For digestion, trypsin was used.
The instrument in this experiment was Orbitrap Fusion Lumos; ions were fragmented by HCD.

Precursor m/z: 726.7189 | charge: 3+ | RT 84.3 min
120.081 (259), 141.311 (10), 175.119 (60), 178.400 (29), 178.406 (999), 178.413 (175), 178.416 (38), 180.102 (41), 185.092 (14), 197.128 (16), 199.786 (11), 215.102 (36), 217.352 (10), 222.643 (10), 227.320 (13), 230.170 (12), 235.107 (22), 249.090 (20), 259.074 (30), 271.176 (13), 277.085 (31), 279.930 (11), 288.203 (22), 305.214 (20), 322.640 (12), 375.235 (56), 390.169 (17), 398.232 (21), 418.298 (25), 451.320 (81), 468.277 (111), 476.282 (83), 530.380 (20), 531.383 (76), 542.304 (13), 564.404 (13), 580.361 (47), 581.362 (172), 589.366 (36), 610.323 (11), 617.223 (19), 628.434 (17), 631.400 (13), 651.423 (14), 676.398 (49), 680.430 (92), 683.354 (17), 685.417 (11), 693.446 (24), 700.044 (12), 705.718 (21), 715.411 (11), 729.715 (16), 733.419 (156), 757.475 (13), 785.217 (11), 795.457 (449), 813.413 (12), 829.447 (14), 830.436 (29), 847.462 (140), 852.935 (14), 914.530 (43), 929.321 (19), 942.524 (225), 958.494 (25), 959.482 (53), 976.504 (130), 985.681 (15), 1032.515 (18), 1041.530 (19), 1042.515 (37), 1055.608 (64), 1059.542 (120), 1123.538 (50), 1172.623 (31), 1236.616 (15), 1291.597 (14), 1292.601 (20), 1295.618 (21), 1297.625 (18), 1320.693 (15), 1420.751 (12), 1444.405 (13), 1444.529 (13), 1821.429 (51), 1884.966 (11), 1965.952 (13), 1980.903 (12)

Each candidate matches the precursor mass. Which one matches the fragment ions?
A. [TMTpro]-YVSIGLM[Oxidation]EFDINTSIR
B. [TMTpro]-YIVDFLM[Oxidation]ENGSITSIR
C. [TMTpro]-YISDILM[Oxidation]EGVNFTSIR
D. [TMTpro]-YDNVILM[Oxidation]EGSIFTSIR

[TMTpro]-YIVDFLM[Oxidation]ENGSITSIR, choice B. The number of matched b and y ions is 5 for A, 17 for B, 6 for C and 5 for D.

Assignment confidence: almost certain
Labelled peaks: 795.46 b4, 120.08 imm. F, 942.52 b5, 581.36 b2, 733.42 y7, 847.46 y8, 976.50 y9, 1059.54 y10-CH4SO, 468.28 b1, 680.43 b3, 476.28 y4, 1055.61 b6, 175.12 y1, 375.24 y3, 959.48 y9-NH3, 1123.54 y10, 676.40 y6, 914.53 a5, 215.10 int(VD), 589.37 y5, 1172.62 y11-CH4SO, 277.09 int(M[Oxidation]E), 259.07 int(M[Oxidation]E-H2O), 830.44 y8-NH3, 958.49 y9-H2O, 288.20 y2, 249.09 int(M[Oxidation]E-CO), 305.21 tag ion, 390.17 int(LM[Oxidation]E), 1236.62 y11, 829.45 y8-H2O, 271.18 y2-NH3, 715.41 y7-H2O